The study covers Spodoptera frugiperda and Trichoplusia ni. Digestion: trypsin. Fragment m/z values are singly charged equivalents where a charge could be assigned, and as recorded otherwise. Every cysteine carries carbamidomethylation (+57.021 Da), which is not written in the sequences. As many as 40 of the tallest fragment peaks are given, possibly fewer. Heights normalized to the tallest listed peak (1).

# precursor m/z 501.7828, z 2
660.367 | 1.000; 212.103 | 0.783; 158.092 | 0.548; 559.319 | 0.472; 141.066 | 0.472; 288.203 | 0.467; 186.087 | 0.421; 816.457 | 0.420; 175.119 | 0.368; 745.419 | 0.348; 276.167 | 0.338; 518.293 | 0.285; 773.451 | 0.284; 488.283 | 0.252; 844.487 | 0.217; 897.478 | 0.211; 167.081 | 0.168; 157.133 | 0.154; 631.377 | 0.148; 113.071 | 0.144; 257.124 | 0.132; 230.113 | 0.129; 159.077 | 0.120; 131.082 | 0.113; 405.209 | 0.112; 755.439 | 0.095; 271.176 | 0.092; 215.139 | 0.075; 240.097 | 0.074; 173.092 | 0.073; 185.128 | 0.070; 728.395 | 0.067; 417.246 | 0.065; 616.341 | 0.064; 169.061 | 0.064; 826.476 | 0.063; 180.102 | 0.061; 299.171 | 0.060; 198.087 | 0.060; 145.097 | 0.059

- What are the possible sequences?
  GTALTAAEIR
Confidence in the match: 99%
Close rivals: none found

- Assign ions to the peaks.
    131.082 a2
  141.066 b2-H2O
  145.097 internal TA-CO
  157.133 internal AL-CO
  158.092 y1-NH3
  159.077 b2
  173.092 internal TA
  175.119 y1
  185.128 internal AL
  212.103 b3-H2O
  215.139 internal LT
  230.113 b3
  271.176 y2-NH3
  288.203 y2
  417.246 y3
  488.283 y4
  559.319 y5
  660.367 y6
  755.439 y7-H2O
  773.451 y7
  826.476 y8-H2O
  844.487 y8

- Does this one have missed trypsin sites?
  No site was missed.

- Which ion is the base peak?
  The signal at m/z 660.367 corresponds to y6, namely the last 6 residues (TAAEIR), charge 1+.